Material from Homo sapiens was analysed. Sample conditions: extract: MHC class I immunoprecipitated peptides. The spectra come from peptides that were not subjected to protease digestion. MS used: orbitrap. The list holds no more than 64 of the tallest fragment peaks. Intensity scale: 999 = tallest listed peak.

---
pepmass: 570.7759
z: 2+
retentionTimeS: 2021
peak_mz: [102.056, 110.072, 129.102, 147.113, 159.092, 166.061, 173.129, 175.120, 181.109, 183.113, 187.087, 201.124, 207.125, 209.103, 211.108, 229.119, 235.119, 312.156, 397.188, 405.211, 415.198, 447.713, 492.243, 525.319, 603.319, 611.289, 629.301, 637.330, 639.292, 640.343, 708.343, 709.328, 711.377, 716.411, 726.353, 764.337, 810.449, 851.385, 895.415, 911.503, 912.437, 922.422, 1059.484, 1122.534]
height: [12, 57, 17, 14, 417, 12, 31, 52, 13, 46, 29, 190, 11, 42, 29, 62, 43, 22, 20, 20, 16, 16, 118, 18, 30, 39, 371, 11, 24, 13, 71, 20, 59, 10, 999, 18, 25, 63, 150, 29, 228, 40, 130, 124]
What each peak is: a1+ at 102.06; immonium H at 110.07; immonium W at 159.09; y1+ at 175.12; a2+ at 201.12; int(PH-CO) at 207.13; b2-H2O+ at 211.11; b2+ at 229.12; int(PH) at 235.12; b3-H2O+ at 397.19; y3+ at 405.21; b3+ at 415.20; y7-H2O++ at 447.71; y4+ at 492.24; y5-H2O+ at 611.29; y5+ at 629.30; y6-H2O+ at 708.34; y6-NH3+ at 709.33; y6+ at 726.35; y7-NH3+ at 895.42; y7+ at 912.44
Likeliest peptide: EVWPHSTER
Posterior probability: 99%
Monoisotopic mass: 1139.5360 Da | Intensity explained: 78% | Bonds covered: 6 of 8 | From protein: LysM and putative peptidoglycan-binding domain-containing protein 1 (LYSMD1, Q96S90) | Species: Homo sapiens | Observed mass: 1139.537 Da | Order not fixed by the main ion series: E1-V2, T7-E8
Likely co-fragmented peptide: EVTVADHIQK (2+), giving y1+ at 147.11; y4+ at 525.32; y5+ at 640.34; y6+ at 711.38; y7+ at 810.45; y8+ at 911.50